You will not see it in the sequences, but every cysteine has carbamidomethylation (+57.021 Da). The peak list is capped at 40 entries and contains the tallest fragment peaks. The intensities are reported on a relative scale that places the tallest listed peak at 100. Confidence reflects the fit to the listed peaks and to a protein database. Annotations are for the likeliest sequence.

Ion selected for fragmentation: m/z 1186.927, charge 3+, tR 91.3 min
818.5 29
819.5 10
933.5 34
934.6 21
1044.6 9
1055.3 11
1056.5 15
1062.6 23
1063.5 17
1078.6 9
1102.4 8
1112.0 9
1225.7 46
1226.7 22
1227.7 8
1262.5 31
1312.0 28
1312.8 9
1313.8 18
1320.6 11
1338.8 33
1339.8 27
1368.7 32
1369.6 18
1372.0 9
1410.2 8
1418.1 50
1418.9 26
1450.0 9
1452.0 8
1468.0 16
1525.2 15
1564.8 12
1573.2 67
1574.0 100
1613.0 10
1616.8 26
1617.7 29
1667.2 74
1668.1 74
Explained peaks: 818.5 (y7), 933.5 (y8 +N[+0.9840]), 1062.6 (y9 +E), 1225.7 (y10 +Y), 1338.8 (y11 +L), 1452.0 (y12 +I), 1262.5 (y21²⁺), 1312.0 (y22²⁺ +V), 1418.1 (y24²⁺ +VI), 1573.2 (y27²⁺ +PNV), 1667.2 (y29²⁺ +TS), 1112.0 (y29³⁺), 1313.8 (b23²⁺), 1044.6 (y9-H2O), 1102.4 (b20-H2O²⁺), 819.5 (y7 isotope), 934.6 (y8 isotope), 1063.5 (y9 isotope), 1226.7 (y10 isotope), 1339.8 (y11 isotope)
Interpretation: ILTSPNVVIVFHQPNCGACILYEN[+0.9840]TIDEVNK (low); or ILTSPNVVIVFHQPNCGACILYENTIDEVN[+0.9840]K (very low)
Protein's organism: Mesomycoplasma hyopneumoniae

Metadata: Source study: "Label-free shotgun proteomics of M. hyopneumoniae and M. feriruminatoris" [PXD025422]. Organisms in this study: Mesomycoplasma hyopneumoniae 232 and Mycoplasma feriruminatoris. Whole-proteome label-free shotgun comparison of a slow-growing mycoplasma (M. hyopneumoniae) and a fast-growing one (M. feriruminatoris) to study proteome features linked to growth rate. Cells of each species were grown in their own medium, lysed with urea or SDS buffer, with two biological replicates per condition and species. Proteins were cut into peptides with trypsin. Instrument used: LTQ Orbitrap Velos. Fragmentation used: CID. Fragment tolerance: 0.5 m/z.